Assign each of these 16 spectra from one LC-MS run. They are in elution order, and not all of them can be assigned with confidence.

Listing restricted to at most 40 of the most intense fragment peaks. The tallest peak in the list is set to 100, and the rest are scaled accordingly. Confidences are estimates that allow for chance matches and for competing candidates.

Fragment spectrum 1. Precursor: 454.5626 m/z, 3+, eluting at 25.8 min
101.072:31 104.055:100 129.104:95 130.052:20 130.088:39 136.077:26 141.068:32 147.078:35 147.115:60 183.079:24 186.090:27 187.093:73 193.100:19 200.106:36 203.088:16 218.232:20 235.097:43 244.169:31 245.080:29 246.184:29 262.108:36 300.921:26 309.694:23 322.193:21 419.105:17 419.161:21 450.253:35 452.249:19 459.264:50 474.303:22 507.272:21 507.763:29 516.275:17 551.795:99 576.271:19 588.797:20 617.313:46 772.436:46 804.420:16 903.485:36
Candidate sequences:
1. ANDEKNSEDIVK [0.90]
Cleavages seen: 5 of 11
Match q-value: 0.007
Peaks accounted for:
y1-H2O 129.10
y1 147.12
y1-NH3 130.09
y2 246.18
b2 186.09
y4 474.30
y10 2+ 588.80
y7 804.42

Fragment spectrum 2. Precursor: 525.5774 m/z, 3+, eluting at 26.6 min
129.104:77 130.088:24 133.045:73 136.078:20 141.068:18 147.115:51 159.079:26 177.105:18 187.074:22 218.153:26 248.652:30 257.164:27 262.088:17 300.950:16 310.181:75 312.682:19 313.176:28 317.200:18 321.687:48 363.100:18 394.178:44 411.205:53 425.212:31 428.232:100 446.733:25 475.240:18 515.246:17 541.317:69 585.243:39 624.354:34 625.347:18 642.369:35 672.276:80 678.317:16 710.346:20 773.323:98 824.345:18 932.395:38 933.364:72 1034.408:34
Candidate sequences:
1. KGNQITC[+57.0215]TSC[+57.0215]DYK [0.99]
Cleavages seen: 9 of 12
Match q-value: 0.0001
Peaks accounted for:
b4 428.23
y6 773.32
y5 672.28
y1-H2O 129.10
y2 310.18
imm C(cam) 133.05
y7 933.36
b5 541.32
b4-NH3 411.21
y1 147.12
b6 2+ 321.69
y4 585.24
b6 642.37
y8 1034.41
b6-H2O 624.35
y3 425.21
b6-NH3 2+ 313.18
y1-NH3 130.09
imm Y 136.08
b6-H2O 2+ 312.68
internal-SC[+57.0215]D 363.10
internal-TC[+57.0215] 262.09

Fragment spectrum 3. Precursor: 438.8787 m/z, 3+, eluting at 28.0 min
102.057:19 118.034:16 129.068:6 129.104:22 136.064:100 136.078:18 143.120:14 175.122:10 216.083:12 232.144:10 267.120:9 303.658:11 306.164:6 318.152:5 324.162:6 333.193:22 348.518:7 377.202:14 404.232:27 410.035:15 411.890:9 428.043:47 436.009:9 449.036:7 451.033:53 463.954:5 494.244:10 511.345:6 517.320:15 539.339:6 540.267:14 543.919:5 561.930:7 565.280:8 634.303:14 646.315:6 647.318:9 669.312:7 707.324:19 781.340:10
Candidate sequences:
1. KASETEEYAMR [0.90]
Cleavages seen: 5 of 10
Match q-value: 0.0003
Peaks accounted for:
imm E 102.06
imm Y 136.08
y3 377.20
y4 540.27
y1 175.12
y5 669.31
y2 306.16
b6 646.32

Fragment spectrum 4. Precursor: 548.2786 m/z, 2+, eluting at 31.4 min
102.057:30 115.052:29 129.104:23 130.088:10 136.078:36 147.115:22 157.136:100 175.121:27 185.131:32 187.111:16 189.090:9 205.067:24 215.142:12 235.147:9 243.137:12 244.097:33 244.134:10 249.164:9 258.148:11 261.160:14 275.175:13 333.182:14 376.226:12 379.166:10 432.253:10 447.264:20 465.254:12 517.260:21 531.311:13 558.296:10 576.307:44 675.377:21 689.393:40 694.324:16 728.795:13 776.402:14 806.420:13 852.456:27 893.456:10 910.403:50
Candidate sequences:
1. GGEYLEATQK [0.99]
Cleavages seen: 8 of 9
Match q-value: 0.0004
Peaks accounted for:
y5 576.31
y6 689.39
imm Y 136.08
b3 244.10
imm E 102.06
b2 115.05
y7 852.46
y1-H2O 129.10
y1 147.12
y4 447.26
y2 275.18
y3 376.23
y2-NH3 258.15
y1-NH3 130.09
y5-H2O 558.30
Probably mixed in: M[+15.9949]GSMGSVVGEK/2 at m/z 549.26, with b2 205.07, y3 333.18, y4 432.25, y7 675.38, y8 806.42, y9 893.46

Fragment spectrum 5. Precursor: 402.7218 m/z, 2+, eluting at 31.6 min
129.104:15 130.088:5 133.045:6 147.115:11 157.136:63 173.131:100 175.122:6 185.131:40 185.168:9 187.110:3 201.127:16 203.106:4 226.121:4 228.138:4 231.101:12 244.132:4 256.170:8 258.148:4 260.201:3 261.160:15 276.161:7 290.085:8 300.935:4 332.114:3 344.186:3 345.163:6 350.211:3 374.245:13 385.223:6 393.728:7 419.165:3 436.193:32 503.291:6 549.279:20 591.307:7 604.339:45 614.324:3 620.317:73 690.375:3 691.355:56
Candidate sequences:
1. LAALC[+57.0215]EK [0.90]
Cleavages seen: 6 of 6
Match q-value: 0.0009
Peaks accounted for:
y5 620.32
a2 157.14
y6 691.36
b2 185.13
y3 436.19
y4 549.28
y1-H2O 129.10
y1 147.12
internal-C[+57.0215]E 290.09
b3 256.17
y2 276.16
imm C(cam) 133.05
internal-ALC[+57.0215] 345.16
y1-NH3 130.09
y2-H2O 258.15
y3-NH3 419.17

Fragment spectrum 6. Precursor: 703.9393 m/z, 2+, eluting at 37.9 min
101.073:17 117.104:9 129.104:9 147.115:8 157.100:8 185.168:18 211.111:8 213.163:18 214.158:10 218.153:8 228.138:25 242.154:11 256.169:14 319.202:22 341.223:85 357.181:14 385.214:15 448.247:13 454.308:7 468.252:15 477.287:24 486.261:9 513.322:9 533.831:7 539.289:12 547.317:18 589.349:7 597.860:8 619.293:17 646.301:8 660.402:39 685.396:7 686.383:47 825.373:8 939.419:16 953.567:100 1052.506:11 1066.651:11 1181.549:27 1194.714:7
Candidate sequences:
1. VIQIPTNKPIQR [0.90]
Cleavages seen: 4 of 11
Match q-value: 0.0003
Peaks accounted for:
y8 953.57
b3 341.22
y8 2+ 477.29
b2 213.16
a2 185.17
imm Q 101.07
internal-IQ 242.15
y9 1066.65
internal-IQ-CO 214.16
y4 513.32
y10 2+ 597.86
y10 1194.71
b4 454.31
y10-NH3 2+ 589.35
y9 2+ 533.83

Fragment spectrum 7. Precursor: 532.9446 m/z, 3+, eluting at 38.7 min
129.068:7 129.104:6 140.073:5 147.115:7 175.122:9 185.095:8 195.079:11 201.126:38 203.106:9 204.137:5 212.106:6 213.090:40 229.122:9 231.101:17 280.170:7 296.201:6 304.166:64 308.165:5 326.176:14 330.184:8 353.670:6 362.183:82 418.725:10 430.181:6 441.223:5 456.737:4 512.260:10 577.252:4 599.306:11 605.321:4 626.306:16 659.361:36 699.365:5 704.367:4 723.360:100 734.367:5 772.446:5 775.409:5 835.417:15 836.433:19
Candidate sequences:
1. AGASLGVEHASDDVIR [0.90]
Cleavages seen: 7 of 15
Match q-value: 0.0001
Peaks accounted for:
y11 2+ 599.31
y1 175.12
b2 129.07
y7 775.41
y13 2+ 699.37
y6 704.37
y8 2+ 456.74
Probably mixed in: ETLPNAM[+15.9949]FK/2 at m/z 533.77, with y1 147.12, b2 231.10, y3 441.22, y4 512.26, y5 626.31, y6 723.36

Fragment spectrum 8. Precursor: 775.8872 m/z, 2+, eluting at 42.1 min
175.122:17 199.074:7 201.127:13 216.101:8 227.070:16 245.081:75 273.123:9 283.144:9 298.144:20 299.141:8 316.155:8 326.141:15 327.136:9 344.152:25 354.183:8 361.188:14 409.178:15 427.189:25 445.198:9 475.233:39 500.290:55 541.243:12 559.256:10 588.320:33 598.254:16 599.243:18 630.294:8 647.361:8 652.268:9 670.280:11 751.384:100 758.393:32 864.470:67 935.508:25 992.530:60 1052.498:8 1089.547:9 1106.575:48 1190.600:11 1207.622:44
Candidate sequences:
1. EDVTNGAIYINGER [0.99]
Cleavages seen: 11 of 13
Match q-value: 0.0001
Peaks accounted for:
y6 751.38
b2 245.08
y7 864.47
y9 992.53
y10 1106.58
y11 1207.62
y4 475.23
y5 588.32
b4-H2O 427.19
y8 935.51
b3 344.15
b6-NH3 599.24
y1 175.12
b6-H2O 598.25
b2-H2O 227.07
b3-H2O 326.14
y3 361.19
internal-VT 201.13
b7-NH3 670.28
y11-NH3 1190.60
internal-TNG 273.12
b4 445.20
y10-NH3 1089.55
internal-TN 216.10
a3 316.16

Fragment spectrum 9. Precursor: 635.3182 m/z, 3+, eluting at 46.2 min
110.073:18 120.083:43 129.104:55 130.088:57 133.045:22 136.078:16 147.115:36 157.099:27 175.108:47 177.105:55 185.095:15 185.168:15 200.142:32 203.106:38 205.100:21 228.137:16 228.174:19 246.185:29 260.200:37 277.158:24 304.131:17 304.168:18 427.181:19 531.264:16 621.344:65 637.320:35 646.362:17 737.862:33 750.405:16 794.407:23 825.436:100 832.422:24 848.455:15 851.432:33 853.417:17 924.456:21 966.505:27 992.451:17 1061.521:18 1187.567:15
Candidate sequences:
1. TTNINEAVHYEAWEVK [0.90]
Cleavages seen: 7 of 15
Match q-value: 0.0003
Peaks accounted for:
y1-NH3 130.09
y1-H2O 129.10
a2 175.11
b2 203.11
y1 147.12
y14 2+ 851.43
y12 2+ 737.86
y2 246.19
y13 2+ 794.41
y7 924.46
y2-H2O 228.17
y8 1061.52
imm H 110.07
imm Y 136.08
y8 2+ 531.26
b2-H2O 185.10

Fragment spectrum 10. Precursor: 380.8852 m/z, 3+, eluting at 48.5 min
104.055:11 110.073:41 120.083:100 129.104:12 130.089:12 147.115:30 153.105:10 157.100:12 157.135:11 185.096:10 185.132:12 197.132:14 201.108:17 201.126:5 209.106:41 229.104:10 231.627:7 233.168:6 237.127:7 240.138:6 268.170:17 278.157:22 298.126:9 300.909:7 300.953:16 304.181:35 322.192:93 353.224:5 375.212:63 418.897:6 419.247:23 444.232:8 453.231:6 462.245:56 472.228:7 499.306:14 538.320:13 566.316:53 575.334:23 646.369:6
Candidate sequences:
1. HALPFLSPMK [0.99]
Cleavages seen: 8 of 9
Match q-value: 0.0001
Peaks accounted for:
imm F 120.08
b3 322.19
y3 375.21
y4 462.25
b5 566.32
b2 209.11
imm H 110.07
b3-H2O 304.18
y1 147.12
b4 419.25
y5 575.33
y2 278.16
internal-PM-CO 201.11
a5 538.32
y1-NH3 130.09
internal-AL 185.13
y1-H2O 129.10
internal-SP-CO 157.10
imm M 104.06
internal-AL-CO 157.14
internal-SP 185.10
internal-PM 229.10
y4-H2O 444.23
y4 2+ 231.63
internal-LS 201.13

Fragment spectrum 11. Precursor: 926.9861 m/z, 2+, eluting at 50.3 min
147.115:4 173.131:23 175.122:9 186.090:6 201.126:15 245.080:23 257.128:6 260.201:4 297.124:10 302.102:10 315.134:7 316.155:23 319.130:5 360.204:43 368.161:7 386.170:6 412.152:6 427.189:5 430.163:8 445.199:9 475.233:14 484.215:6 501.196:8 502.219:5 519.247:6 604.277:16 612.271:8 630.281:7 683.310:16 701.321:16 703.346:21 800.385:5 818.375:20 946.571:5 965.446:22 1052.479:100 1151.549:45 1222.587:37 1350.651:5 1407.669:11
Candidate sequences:
1. [-17.0265]-QNDASASHLATTTQALLK [0.60]
Peaks accounted for:
b9-H2O 2+ 445.20
b4 412.15
y9 946.57
y2 260.20
y1 147.12

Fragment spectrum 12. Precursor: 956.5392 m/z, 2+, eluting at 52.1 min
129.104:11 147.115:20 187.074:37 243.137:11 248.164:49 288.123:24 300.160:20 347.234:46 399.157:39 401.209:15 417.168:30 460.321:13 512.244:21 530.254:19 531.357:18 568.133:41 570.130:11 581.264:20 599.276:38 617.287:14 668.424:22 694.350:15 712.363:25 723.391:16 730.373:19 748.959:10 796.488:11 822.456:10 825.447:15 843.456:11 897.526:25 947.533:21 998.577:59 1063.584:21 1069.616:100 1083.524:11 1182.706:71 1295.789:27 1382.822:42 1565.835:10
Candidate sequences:
1. ETGELSLLATTQHAIVTK [0.99]
Cleavages seen: 14 of 17
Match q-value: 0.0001
Peaks accounted for:
y10 1069.62
y11 1182.71
y9 998.58
y2 248.16
y3 347.23
y13 1382.82
b4-H2O 399.16
b6-H2O 599.28
internal-GE 187.07
b4 417.17
y12 1295.79
y8 897.53
b7-H2O 712.36
b3 288.12
y6 668.42
b5-H2O 512.24
prec-H2O 2+ 947.53
y1 147.12
internal-GEL 300.16
b7 730.37
b5 530.25
y5 531.36
b8-H2O 825.45
internal-TGEL 401.21
b6 617.29
y4 460.32
b8 843.46
y1-H2O 129.10
internal-EL 243.14
b15 1565.84

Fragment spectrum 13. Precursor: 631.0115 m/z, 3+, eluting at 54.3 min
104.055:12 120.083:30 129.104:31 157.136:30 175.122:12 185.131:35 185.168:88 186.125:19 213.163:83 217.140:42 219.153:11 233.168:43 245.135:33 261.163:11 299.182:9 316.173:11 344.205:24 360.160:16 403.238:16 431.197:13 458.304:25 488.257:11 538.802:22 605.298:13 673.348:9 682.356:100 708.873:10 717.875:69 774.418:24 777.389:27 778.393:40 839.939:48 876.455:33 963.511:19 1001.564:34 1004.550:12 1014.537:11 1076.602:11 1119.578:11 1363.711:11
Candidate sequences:
1. VLMIAPFDKGTLSDVER [0.99]
Cleavages seen: 10 of 16
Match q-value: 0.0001
Peaks accounted for:
y12 2+ 682.36
a2 185.17
b2 213.16
y13 2+ 717.88
y15 2+ 839.94
internal-LM-CO 217.14
internal-IA 185.13
internal-LM 245.14
y8 876.46
internal-IA-CO 157.14
imm F 120.08
b3 344.21
y14 2+ 774.42
internal-KG 186.13
internal-PFD 360.16
y3 403.24
y5 605.30
internal-APFD 431.20
imm M 104.06
y9 1004.55
y1 175.12
y12 1363.71
internal-MIA 316.17
internal-PFDK 488.26
y10 1119.58
y13-H2O 2+ 708.87
y12-H2O 2+ 673.35

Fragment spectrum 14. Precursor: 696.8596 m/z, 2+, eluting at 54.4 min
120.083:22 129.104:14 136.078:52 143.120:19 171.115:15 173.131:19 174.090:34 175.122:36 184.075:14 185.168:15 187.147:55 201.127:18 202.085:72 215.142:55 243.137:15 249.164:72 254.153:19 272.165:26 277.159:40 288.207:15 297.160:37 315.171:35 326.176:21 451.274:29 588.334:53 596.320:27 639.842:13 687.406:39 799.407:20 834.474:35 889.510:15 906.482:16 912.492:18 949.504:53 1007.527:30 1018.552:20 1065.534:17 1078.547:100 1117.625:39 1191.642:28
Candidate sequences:
1. NSIEDFVHYIR [0.99]
Cleavages seen: 10 of 10
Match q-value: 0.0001
Peaks accounted for:
y8 1078.55
internal-YI-CO 249.16
b2 202.09
internal-IE-CO 215.14
y4 588.33
y7 949.50
imm Y 136.08
internal-YI 277.16
y5 687.41
b3-H2O 297.16
y1 175.12
b3 315.17
y6 834.47
a2 174.09
y3 451.27
y9 1191.64
y9 2+ 596.32
imm F 120.08
internal-SI-CO 173.13
internal-SI 201.13
y2 288.21
internal-IE 243.14
b2-H2O 184.08
y10 2+ 639.84

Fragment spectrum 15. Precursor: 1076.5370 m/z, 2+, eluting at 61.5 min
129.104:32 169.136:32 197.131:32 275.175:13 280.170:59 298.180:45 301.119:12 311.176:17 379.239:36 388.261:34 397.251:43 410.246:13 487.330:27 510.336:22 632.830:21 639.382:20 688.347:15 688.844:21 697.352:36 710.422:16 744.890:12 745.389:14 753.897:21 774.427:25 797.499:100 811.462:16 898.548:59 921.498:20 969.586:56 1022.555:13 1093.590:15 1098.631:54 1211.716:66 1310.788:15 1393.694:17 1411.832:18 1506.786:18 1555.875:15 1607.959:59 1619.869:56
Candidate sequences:
1. DNIDMIYAPIM[+15.9949]VAQGELDK [0.30]
2. DNIDM[+15.9949]IYAPIMVAQGELDK [0.25]
The site of the modification is ambiguous.
Peaks accounted for for the first candidate: none made

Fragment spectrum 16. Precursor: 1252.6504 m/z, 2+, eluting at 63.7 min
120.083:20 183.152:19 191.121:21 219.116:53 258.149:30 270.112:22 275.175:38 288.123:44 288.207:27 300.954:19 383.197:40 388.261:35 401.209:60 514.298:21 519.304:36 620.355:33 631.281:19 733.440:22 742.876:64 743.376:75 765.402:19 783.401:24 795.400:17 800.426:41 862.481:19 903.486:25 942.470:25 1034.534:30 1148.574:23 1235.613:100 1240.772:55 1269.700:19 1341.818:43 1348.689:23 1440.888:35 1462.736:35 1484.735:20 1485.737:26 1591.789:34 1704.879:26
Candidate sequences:
1. ADTIITNALENISNGDELTMIQK [0.99]
Cleavages seen: 16 of 22
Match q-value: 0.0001
Peaks accounted for:
y11 1235.61
b4 401.21
b3 288.12
b8 800.43
b4-H2O 383.20
y2 275.18
y4 519.30
y3 388.26
y13 1462.74
y14 1591.79
y5 620.36
y9 1034.53
y2-NH3 258.15
y15 1704.88
b8-NH3 783.40
y10 1148.57
y12 1348.69
y6 733.44
b3-H2O 270.11
b5 514.30
y7 862.48

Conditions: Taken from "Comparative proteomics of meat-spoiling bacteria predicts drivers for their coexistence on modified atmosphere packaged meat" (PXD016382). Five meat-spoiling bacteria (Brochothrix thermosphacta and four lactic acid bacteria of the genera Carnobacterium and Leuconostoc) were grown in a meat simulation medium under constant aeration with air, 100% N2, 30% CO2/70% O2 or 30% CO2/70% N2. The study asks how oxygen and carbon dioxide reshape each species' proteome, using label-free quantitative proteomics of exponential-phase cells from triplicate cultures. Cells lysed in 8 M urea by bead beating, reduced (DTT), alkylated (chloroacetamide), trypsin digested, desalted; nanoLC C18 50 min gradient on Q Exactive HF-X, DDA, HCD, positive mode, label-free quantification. Sample conditions: material: bacterial cells; medium: meat simulation medium; time: exponential growth phase. Protease for the digest: trypsin. Mass spectrometer: Q Exactive HF-X. Fragmentation method: HCD.